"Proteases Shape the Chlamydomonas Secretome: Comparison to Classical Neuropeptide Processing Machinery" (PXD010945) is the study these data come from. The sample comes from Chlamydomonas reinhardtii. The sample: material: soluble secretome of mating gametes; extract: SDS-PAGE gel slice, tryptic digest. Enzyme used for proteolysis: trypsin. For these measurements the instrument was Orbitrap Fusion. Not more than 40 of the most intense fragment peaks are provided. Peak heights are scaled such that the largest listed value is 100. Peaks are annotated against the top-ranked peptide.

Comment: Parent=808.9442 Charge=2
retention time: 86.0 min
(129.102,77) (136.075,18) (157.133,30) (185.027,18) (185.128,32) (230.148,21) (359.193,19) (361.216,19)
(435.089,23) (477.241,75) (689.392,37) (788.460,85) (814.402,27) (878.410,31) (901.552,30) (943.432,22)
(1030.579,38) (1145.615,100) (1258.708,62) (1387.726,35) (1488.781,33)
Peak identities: y_11+ = 1145.615; y_8+ = 788.460; y_5+ = 477.241; y_12+ = 1258.708; y_10+ = 1030.579; y_7+ = 689.392; y_13+ = 1387.726; y_14+ = 1488.781; y_9+ = 901.552; b_2+ = 230.148; b_3+ = 359.193
Ranking:
  KTEIDEIVLVGGSTR (confidence 0.99)
Mods: none; Calculated monoisotopic mass: 1615.8781 Da; Error: -2.6 ppm; Explained intensity: 64%; Neutral mass: 1615.874 Da; Order taken from the database: L9-V10, G11-R15